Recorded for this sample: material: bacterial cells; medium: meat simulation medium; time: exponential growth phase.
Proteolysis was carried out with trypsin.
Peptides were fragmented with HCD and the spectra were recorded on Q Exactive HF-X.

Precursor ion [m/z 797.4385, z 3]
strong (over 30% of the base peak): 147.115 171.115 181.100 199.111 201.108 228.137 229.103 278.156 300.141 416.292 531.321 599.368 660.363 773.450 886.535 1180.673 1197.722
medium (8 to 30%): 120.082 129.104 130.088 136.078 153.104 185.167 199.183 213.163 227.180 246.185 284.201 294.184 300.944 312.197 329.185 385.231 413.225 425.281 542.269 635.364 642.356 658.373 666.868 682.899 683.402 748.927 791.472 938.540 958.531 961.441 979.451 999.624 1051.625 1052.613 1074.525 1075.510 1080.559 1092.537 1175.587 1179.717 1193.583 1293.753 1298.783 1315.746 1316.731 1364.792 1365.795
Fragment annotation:
ion	m/z
imm. F	120.082
y1-H2O	129.104
y1-NH3	130.088
y1	147.115
GI internal	171.115
TP-H2O internal	181.100
IV-CO internal	185.167
TP internal	199.111
LL-CO internal	199.183
IV internal	213.163
LL internal	227.180
b2	228.137
y2	246.185
ITP-H2O internal	294.184
ITP internal	312.197
b3	329.185
y4	416.292
PTLL internal	425.281
y5	531.321
y11++	599.368
y6-H2O	642.356
y6	660.363
y7	773.450
y8	886.535
b9-H2O	961.441
b9	979.451
y9	999.624
b10-H2O	1074.525
b10-NH3	1075.510
b10	1092.537
y11-H2O	1179.717
b11	1193.583
y11	1197.722
y12	1298.783
Sequence: LNTFTDGTEITPTLLIEN[Deamidated]GIVK
Certainty: 0.99
Close rivals: -
Calculated mass: 2389.2628 Da
Backbone bonds with an ion: 13 of 21
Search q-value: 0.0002
Protein match: Large ribosomal subunit protein uL15 (rplO, A0AB35G061)
Position in protein: 80-101
Taxon: Leuconostoc gelidum